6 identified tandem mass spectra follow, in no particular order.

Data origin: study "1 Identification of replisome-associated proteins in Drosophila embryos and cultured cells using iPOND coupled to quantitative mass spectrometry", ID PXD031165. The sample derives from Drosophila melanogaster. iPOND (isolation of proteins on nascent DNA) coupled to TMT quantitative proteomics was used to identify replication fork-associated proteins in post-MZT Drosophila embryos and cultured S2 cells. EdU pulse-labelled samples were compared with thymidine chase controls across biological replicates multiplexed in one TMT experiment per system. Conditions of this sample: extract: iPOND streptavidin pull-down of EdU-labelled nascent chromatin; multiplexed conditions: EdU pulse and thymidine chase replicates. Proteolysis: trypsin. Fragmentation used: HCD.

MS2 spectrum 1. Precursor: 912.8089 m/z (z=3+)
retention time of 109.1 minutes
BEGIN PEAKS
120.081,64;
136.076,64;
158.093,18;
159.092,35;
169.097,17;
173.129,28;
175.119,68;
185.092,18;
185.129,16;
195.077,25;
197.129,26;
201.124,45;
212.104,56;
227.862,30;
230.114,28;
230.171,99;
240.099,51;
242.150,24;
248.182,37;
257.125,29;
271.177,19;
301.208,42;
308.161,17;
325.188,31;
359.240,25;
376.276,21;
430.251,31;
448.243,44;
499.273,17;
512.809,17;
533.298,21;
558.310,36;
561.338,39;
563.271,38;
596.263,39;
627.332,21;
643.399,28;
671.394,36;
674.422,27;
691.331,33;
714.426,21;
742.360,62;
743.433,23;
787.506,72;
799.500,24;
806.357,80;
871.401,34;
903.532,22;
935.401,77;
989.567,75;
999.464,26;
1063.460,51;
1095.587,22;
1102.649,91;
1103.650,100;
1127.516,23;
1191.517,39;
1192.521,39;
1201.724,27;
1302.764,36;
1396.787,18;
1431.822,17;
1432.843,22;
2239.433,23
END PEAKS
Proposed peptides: {"(tmt)-AM(ox)DQDEQQLQTVISDILTTALR at M+2": "90%", "(tmt)-AM(ox)DQDEQQLQ(deam)TVISDILTTALR at M+1": "10%"}
A deamidated peptide is hard to tell from a heavier isotope of the unmodified one.
Neutral mass: 2735.405 Da (M+2 peak)
Explained peaks (best match): 158.093 (y_1-NH3), 175.119 (y_1), 230.171 (tag ion), 271.177 (y_2-NH3), 301.208 (b_1), 359.240 (y_3), 448.243 (b_2), 499.273 (b_3-CH4SO), 561.338 (y_5), 563.271 (b_3), 627.332 (b_4-CH4SO), 674.422 (y_6), 691.331 (b_4), 742.360 (b_5-CH4SO), 787.506 (y_7), 806.357 (b_5), 871.401 (b_6-CH4SO), 935.401 (b_6), 989.567 (y_9), 999.464 (b_7-CH4SO), 1063.460 (b_7), 1102.649 (y_10), 1103.650 (y_10+i), 1127.516 (b_8-CH4SO), 1191.517 (b_8), 1192.521 (b_8+i), 1201.724 (y_11), 1302.764 (y_12)

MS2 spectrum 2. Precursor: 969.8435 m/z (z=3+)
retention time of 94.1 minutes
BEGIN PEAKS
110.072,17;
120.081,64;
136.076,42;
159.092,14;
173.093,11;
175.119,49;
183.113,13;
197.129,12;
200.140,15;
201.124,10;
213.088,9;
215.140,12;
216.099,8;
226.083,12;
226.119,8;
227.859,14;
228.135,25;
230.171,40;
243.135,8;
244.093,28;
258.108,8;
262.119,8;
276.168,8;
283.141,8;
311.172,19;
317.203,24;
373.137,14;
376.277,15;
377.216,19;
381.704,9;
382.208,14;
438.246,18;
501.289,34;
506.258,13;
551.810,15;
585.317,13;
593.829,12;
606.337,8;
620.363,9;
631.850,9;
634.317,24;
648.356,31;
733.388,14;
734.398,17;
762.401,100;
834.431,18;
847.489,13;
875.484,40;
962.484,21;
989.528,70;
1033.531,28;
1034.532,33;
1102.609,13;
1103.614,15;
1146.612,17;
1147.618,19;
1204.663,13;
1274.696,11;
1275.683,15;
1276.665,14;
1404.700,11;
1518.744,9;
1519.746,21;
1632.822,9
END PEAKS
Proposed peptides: {"(tmt)-SPSFNLNITALNEELAQTVQETTR at M+2": "99%"}
Neutral mass: 2906.509 Da (M+2 peak)
Explained peaks: 120.081 (immonium F), 173.093 (internal TA), 175.119 (y_1), 183.113 (internal TV-H2O), 197.129 (internal IT-H2O), 200.140 (internal NL-CO), 201.124 (internal TV), 215.140 (internal IT), 216.099 (internal NE-CO), 226.083 (internal NE-H2O), 228.135 (internal NL), 230.171 (tag ion), 243.135 (internal EL), 244.093 (internal NE), 258.108 (internal QE), 262.119 (internal FN), 276.168 (y_2), 317.203 (b_1), 373.137 (internal NEE), 377.216 (y_3), 501.289 (b_3), 506.258 (y_4), 620.363 (a_4), 634.317 (y_5), 648.356 (b_4), 733.388 (y_6), 734.398 (y_6+i), 762.401 (b_5), 834.431 (y_7), 847.489 (a_6), 875.484 (b_6), 962.484 (y_8), 989.528 (b_7), 1033.531 (y_9), 1034.532 (y_9+i), 1102.609 (b_8), 1103.614 (b_8+i), 1146.612 (y_10), 1147.618 (y_10+i), 1274.696 (b_10), 1404.700 (y_12), 1518.744 (y_13), 1519.746 (y_13+i)

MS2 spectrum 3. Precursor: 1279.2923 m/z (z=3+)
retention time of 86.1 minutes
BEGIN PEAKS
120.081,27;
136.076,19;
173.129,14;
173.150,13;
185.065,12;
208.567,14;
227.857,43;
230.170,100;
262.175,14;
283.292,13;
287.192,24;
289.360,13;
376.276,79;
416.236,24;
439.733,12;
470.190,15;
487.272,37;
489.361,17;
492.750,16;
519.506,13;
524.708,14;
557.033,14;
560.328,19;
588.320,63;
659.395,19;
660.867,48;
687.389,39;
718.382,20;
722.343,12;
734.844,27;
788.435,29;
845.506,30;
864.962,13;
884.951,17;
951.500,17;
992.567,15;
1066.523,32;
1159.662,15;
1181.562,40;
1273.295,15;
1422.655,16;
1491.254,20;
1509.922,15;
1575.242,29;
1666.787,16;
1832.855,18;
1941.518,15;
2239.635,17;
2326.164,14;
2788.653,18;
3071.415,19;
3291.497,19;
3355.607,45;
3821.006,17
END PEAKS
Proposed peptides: {"(tmt)-GEATVTYDDTNAAQSAIEWFDGRDFNGNAIK(tmt) at M+1": "85%", "(tmt)-GEATVTYDDTN(deam)AAQSAIEWFDGRDFNGNAIK(tmt)": "10%"}
A deamidated peptide is hard to tell from a heavier isotope of the unmodified one.
Neutral mass: 3834.855 Da (M+1 peak)
Explained peaks (best match): 120.081 (immonium F), 136.076 (immonium Y), 230.170 (tag ion), 287.192 (b_1), 376.276 (y_1), 416.236 (b_2), 487.272 (b_3), 489.361 (y_2), 560.328 (a_4), 588.320 (b_4), 659.395 (a_5), 660.867 (y_10(2+)), 687.389 (b_5), 718.382 (y_11(2+)), 788.435 (b_6), 845.506 (y_6), 884.951 (y_13(2+)), 951.500 (b_7), 992.567 (y_7), 1066.523 (b_8), 1181.562 (b_9), 1273.295 (prec-NH3(3+)), 1666.787 (b_14)

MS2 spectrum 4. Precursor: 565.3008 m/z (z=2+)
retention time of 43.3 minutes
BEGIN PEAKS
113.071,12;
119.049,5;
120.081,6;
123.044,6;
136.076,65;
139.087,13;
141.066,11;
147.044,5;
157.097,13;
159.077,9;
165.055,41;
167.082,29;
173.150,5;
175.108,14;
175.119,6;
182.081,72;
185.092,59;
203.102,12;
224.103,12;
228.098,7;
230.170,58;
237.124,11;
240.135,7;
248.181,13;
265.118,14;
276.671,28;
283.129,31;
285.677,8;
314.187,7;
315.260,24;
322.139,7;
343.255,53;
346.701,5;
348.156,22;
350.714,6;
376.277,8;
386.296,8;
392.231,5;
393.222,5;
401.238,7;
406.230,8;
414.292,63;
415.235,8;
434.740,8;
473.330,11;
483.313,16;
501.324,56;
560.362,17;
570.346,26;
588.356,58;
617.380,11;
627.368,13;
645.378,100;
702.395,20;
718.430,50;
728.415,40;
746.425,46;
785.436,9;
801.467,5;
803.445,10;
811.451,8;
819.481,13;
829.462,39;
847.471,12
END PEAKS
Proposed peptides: {"(tmt)-LASSGTTTY": "99%"}
Neutral mass: 1128.587 Da
Explained peaks: 136.076 (immonium Y), 141.066 (internal AS-H2O), 159.077 (internal AS), 175.108 (internal TT-CO), 182.081 (y_1), 185.092 (internal TT-H2O), 203.102 (internal TT), 230.170 (tag ion), 265.118 (y_2-H2O), 283.129 (y_2), 315.260 (a_1), 343.255 (b_1), 386.296 (a_2), 414.292 (b_2), 473.330 (a_3), 483.313 (b_3-H2O), 501.324 (b_3), 560.362 (a_4), 570.346 (b_4-H2O), 588.356 (b_4), 617.380 (a_5), 627.368 (b_5-H2O), 645.378 (b_5), 718.430 (a_6), 728.415 (b_6-H2O), 746.425 (b_6), 819.481 (a_7), 829.462 (b_7-H2O), 847.471 (b_7)

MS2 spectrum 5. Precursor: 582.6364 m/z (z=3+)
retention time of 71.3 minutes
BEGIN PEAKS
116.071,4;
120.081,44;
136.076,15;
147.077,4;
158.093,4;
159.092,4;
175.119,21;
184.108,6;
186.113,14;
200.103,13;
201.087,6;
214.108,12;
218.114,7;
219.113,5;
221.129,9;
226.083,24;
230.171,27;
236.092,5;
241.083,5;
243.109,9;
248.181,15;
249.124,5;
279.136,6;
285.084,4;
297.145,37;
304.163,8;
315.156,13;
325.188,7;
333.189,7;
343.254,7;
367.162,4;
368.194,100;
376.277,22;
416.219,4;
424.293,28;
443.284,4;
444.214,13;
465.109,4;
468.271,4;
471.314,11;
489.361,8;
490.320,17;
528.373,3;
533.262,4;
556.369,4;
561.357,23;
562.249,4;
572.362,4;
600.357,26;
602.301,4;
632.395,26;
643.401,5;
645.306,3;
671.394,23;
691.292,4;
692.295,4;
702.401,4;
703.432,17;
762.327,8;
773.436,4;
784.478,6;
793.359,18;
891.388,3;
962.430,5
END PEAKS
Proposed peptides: {"(tmt)-IQEAIAQAEEEER at M+1": "99%"}
Neutral mass: 1744.887 Da (M+1 peak)
Explained peaks: 158.093 (y_1-NH3), 175.119 (y_1), 230.171 (tag ion), 304.163 (y_2), 343.254 (b_1), 471.314 (b_2), 562.249 (y_4), 572.362 (a_3), 600.357 (b_3), 643.401 (a_4), 671.394 (b_4), 691.292 (y_5), 692.295 (y_5+i), 762.327 (y_6), 784.478 (b_5)

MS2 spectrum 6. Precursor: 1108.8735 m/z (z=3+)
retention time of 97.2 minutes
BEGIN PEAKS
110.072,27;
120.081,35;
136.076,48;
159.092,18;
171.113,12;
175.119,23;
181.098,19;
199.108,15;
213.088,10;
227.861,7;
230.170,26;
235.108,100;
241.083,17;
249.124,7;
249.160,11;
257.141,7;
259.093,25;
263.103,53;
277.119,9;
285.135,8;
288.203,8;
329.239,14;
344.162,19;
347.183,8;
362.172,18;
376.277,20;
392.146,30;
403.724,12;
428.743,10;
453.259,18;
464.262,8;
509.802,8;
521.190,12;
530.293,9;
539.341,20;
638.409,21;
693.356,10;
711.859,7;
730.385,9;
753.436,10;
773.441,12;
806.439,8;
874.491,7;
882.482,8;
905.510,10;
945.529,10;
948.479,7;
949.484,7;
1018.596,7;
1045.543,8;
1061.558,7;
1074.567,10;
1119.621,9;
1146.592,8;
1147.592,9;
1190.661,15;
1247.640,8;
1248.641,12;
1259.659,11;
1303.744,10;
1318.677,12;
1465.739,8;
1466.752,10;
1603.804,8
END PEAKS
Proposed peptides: {"DFEELPTYITDGLEVHFATTYEDVYK(tmt)": "99%"}
Neutral mass: 3323.599 Da
Explained peaks: 110.072 (immonium H), 120.081 (immonium F), 136.076 (immonium Y), 171.113 (internal GL), 181.098 (internal PT-H2O), 199.108 (internal PT), 230.170 (tag ion), 235.108 (a_2), 241.083 (internal EE-H2O), 249.124 (internal FE-CO), 257.141 (internal HF-CO), 259.093 (internal EE), 263.103 (b_2), 277.119 (internal FE), 285.135 (internal HF), 344.162 (internal PTY-H2O), 362.172 (internal PTY), 376.277 (y_1), 392.146 (b_3), 521.190 (b_4), 539.341 (y_2), 638.409 (y_3), 753.436 (y_4), 882.482 (y_5), 1045.543 (y_6), 1146.592 (y_7), 1147.592 (y_7+i), 1247.640 (y_8), 1248.641 (y_8+i), 1318.677 (y_9), 1465.739 (y_10), 1466.752 (y_10+i)